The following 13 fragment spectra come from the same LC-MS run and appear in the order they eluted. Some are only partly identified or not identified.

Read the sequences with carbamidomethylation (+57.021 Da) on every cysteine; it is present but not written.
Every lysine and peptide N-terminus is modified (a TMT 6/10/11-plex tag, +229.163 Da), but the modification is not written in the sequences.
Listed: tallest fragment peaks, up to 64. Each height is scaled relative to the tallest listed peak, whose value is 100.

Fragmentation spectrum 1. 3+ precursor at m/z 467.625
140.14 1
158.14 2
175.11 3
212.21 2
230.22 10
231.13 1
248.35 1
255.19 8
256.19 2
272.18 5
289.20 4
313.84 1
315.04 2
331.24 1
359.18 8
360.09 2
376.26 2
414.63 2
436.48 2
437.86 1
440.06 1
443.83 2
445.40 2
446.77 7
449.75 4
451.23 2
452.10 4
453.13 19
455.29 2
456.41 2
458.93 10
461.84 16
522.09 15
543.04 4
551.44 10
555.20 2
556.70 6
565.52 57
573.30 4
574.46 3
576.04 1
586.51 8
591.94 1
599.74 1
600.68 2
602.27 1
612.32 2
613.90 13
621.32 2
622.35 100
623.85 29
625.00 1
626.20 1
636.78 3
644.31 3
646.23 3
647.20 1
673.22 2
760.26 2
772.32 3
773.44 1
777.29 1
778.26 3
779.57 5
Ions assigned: y1-NH3+ = 158.14, y1+ = 175.11, y2-NH3+ = 255.19, y2+ = 272.18, b1+ = 359.18, b1+ M+1 = 360.09, precursor-H2O+++ = 461.84, y7++ = 522.09, b6++ = 565.52, b3+ = 573.30, b7++ = 613.90, b4+ = 644.31, b5+ = 772.32, b5+ M+1 = 773.44
Best hit: ELTAQKPR
ID confidence: 75%
Alternatives: other - 25%
Observed mass: 1399.853 Da

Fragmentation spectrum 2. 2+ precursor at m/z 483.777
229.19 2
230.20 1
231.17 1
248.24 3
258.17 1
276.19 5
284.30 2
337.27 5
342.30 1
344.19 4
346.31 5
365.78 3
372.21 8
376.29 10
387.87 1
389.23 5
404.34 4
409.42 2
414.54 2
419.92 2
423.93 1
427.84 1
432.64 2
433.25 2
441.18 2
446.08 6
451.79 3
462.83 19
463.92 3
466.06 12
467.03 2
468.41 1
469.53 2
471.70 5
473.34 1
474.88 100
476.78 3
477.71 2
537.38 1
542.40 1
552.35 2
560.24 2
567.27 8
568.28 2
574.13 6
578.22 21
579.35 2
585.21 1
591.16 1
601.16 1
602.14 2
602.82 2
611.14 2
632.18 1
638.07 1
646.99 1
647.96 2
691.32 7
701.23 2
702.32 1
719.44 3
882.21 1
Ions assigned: nothing assigned
Best hit: unassigned
Observed mass: 965.539 Da

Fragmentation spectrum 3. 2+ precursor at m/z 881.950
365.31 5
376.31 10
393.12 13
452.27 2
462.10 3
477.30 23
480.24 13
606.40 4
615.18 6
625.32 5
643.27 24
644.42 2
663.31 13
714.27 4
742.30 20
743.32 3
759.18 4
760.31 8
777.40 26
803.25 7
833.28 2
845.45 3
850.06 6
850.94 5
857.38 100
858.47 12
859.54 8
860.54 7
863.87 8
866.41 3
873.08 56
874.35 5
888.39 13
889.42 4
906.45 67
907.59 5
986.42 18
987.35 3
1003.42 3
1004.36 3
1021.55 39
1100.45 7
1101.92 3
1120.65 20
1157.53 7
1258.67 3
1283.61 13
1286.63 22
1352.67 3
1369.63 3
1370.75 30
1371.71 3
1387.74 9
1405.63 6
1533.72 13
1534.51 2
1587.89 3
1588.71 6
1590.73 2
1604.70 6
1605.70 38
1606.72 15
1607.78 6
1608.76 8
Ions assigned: nothing assigned
Best hit: no confident match
Observed mass: 1761.885 Da

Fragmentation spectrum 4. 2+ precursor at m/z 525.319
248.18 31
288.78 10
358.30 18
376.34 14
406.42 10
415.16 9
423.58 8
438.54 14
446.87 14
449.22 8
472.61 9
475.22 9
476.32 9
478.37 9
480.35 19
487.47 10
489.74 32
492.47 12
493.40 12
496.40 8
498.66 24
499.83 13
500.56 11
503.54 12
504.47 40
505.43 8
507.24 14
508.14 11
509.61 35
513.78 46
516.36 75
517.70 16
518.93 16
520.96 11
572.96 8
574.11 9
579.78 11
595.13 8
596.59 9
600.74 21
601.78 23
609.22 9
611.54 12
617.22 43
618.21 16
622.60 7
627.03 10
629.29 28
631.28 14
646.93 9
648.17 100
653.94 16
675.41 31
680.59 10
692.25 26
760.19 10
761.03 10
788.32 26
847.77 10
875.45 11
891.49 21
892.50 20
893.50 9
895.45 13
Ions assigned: nothing assigned
Best hit: none found
Observed mass: 1048.623 Da

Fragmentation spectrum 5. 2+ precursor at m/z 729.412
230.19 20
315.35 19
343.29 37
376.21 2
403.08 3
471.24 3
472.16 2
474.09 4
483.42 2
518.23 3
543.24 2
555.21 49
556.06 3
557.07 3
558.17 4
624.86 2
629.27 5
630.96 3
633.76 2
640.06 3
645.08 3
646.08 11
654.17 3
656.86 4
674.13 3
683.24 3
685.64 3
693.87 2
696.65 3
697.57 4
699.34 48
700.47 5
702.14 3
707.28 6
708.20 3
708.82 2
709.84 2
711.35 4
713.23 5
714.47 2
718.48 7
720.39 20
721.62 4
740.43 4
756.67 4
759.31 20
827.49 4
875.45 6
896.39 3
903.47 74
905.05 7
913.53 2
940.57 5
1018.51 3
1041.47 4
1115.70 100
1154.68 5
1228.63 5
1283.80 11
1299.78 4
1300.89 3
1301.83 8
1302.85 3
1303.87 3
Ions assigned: a1+ = 315.35, b1+ = 343.29, y4+ = 518.23, b3+ = 555.21, b3+ M+1 = 556.06, y6+ = 718.48, precursor-H2O++ = 720.39, b5+ = 740.43, b6+ = 827.49, y8+ = 903.47, b7+ = 940.57, y9+ = 1018.51, b8+ = 1041.47, y10+ = 1115.70, b9+ = 1154.68, b10+ = 1283.80
Best hit: LPDGQSLTIER
ID confidence: 98%
Bond coverage: 9 of 10
From protein: D-alanine--D-alanine ligase (PAPYR_10366, A0ABQ8U680)
Protein positions: 557-567
Observed mass: 1456.809 Da
Residues whose order the peaks leave open: G4-Q5

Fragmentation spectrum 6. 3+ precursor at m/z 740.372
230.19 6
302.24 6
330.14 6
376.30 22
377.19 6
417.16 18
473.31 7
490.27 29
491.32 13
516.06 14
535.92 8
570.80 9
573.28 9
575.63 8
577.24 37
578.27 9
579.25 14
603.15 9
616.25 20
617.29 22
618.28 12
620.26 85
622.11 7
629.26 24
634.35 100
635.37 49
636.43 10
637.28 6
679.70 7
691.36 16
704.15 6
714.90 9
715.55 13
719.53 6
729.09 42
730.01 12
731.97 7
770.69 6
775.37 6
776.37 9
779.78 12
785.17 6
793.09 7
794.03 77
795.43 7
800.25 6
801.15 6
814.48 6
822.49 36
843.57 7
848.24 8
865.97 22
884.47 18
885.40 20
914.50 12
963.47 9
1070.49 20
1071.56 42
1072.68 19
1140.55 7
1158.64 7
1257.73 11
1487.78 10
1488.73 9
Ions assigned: nothing assigned
Best hit: no confident match
Observed mass: 2218.094 Da

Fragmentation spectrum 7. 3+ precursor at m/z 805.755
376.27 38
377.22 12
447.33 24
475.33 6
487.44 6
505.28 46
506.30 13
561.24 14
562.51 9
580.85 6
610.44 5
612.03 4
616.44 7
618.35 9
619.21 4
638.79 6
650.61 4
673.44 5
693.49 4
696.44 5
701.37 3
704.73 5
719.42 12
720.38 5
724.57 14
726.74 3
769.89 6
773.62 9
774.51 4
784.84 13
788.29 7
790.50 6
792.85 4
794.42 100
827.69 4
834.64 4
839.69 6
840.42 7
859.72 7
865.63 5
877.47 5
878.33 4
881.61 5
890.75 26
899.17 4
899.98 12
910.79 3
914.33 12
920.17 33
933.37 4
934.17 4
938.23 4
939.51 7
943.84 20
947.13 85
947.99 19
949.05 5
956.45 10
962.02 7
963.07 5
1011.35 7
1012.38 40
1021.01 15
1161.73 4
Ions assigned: y1+ = 376.27, y1+ M+1 = 377.22, y2+ = 505.28, y2+ M+1 = 506.30, b3+ = 561.24, b8++ = 580.85, y3+ = 618.35, y3+ M+1 = 619.21, b10++ = 696.44, y4-H2O+ = 701.37, y4+ = 719.42, y4+ M+1 = 720.38, b11++ = 769.89, y5+ = 790.50, y6+ = 877.47, y6+ M+1 = 878.33, b15-H2O++ = 947.13, b15++ = 956.45
Best hit: SMLPTCQIACFSATLEK
ID confidence: 90%
Bond coverage: 9 of 16
From protein: RNA helicase (PAPYR_8073, A0ABQ8UBL3)
Protein positions: 200-216
Observed mass: 2414.243 Da
Residues whose order the peaks leave open: S1-L3, P4-I8, A9-C10

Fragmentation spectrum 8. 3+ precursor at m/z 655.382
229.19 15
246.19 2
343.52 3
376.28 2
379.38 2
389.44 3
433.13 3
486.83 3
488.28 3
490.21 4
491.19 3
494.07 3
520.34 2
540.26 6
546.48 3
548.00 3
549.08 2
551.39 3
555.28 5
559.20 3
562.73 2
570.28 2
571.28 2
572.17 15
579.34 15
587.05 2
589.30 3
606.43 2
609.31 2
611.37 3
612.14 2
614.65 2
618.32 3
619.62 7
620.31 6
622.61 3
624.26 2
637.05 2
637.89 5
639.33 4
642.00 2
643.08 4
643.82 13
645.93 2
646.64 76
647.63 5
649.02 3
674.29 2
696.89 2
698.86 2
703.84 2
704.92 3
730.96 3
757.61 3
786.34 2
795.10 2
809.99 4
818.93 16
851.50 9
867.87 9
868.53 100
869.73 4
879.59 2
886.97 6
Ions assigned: nothing assigned
Best hit: not identified
Observed mass: 1963.124 Da

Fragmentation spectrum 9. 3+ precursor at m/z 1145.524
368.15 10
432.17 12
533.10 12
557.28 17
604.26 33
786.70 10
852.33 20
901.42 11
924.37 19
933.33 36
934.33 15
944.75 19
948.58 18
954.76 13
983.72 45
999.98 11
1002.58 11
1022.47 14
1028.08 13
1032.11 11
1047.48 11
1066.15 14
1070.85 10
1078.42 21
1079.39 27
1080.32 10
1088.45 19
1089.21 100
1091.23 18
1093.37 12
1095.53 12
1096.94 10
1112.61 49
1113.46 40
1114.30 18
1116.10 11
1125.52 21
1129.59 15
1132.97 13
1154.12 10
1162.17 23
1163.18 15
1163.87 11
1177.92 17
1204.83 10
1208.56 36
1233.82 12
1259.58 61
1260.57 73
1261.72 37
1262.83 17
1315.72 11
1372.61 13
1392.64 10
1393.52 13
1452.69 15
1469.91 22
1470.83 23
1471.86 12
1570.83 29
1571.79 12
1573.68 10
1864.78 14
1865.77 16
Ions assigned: nothing assigned
Best hit: unidentified
Observed mass: 3433.550 Da

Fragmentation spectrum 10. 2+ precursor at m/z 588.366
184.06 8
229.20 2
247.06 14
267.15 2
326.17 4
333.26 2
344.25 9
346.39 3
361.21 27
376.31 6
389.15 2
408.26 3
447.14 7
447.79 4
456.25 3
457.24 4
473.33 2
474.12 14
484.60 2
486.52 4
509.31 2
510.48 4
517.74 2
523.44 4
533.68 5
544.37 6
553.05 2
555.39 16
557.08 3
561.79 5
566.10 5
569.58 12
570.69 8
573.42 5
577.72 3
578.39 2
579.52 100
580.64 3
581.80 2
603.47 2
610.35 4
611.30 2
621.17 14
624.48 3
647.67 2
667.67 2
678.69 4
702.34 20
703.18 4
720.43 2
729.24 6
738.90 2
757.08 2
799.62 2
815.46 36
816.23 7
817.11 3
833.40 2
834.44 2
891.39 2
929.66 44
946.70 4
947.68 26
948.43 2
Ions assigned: nothing assigned
Best hit: unknown
Observed mass: 1174.717 Da

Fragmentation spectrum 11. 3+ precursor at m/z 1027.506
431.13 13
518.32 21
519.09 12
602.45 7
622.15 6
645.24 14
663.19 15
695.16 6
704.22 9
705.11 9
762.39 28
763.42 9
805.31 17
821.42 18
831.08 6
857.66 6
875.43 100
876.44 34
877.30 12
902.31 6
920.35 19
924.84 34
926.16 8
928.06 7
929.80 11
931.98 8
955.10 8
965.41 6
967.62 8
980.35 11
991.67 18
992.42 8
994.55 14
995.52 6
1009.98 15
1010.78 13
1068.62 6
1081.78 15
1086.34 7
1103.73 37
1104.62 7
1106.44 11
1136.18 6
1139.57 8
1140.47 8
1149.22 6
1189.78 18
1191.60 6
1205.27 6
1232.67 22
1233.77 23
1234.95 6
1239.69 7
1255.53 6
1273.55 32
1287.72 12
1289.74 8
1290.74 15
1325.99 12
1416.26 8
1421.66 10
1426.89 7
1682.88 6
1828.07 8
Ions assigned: nothing assigned
Best hit: no peptide assigned
Observed mass: 3079.496 Da

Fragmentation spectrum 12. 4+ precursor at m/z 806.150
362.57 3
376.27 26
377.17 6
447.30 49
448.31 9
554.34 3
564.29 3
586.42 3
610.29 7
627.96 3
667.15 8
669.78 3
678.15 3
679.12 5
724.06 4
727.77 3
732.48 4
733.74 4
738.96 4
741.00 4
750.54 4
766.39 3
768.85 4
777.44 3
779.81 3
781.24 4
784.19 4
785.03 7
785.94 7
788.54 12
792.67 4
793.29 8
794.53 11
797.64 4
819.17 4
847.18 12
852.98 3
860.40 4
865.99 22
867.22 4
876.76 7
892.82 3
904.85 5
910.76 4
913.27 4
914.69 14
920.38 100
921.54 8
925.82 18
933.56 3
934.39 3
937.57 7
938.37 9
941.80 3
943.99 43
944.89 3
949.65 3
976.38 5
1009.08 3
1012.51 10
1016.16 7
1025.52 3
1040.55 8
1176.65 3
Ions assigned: nothing assigned
Best hit: unassigned
Observed mass: 3220.571 Da

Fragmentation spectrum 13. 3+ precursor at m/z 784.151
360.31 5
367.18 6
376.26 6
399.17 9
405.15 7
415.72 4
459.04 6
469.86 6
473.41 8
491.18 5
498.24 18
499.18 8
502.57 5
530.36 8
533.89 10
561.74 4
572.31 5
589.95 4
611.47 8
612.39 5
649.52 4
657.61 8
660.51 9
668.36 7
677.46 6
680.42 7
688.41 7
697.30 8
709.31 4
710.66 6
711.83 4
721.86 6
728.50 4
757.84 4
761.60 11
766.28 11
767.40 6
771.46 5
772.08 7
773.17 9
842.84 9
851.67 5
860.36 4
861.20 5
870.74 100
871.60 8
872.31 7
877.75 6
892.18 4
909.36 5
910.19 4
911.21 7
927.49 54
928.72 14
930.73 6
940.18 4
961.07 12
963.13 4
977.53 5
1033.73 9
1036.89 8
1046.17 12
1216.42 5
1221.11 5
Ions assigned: nothing assigned
Best hit: not identified
Observed mass: 2349.431 Da

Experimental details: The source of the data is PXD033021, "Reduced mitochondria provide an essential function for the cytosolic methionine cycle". Organism: Paratrimastix pyriformis. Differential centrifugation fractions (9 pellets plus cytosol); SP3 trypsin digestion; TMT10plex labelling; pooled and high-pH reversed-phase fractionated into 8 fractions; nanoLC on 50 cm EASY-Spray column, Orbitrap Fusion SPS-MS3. Conditions of this sample: material: cells; tmt channels: differential centrifugation subcellular fractions (LOPIT). Protease used: trypsin. Run on Orbitrap Fusion, fragmented with CID. Fragments were measured at unit resolution, so match them within 0.5 m/z.